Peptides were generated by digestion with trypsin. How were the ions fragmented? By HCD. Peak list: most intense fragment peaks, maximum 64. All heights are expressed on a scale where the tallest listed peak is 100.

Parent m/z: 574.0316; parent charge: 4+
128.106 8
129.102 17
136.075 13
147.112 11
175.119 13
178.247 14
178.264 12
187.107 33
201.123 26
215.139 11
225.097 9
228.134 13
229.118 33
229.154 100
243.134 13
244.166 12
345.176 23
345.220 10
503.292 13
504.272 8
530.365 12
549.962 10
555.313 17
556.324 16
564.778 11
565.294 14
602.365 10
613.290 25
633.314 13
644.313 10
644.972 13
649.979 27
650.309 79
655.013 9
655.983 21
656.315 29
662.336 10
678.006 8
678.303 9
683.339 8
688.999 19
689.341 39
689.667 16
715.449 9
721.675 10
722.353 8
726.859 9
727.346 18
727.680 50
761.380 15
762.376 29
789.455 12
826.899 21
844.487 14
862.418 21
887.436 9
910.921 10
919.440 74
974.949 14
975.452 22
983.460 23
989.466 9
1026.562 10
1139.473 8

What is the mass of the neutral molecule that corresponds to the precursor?
Multiplying (m/z − 1.00728) by 4 gives a neutral mass of 2292.097 Da.

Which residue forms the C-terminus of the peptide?
Arginine (R).

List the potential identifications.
{"LDVQNAEAERDKYQEESLR": "almost certain"}

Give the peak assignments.
immonium Y	136.075
y1	175.119
a2	201.123
b2	229.118
y4	504.272
y15^3	613.290
y5	633.314
y16^3	655.983
y16^3 isotope	656.315
y10^2	662.336
y17^3	688.999
y11^2	726.859
y18^3	727.346
y6	761.380
y12^2	762.376
y13^2	826.899
y14^2	862.418
y15-NH3^2	910.921
y15^2	919.440
y16-NH3^2	974.949
y16-NH3^2 isotope	975.452
y16^2	983.460

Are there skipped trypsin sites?
Missed cleavages: 2; C-terminal to R10 and K12.

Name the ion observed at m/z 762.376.
m/z 762.376: y12^2, the last 12 residues (AERDKYQEESLR), charge 2+.

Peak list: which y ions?
y1, y4, y5, y6, y10, y11, y12, y13, y14, y15, y16, y17 and y18.

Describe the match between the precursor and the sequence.
Error in ppm: -0.4 (calculated m/z 574.0318).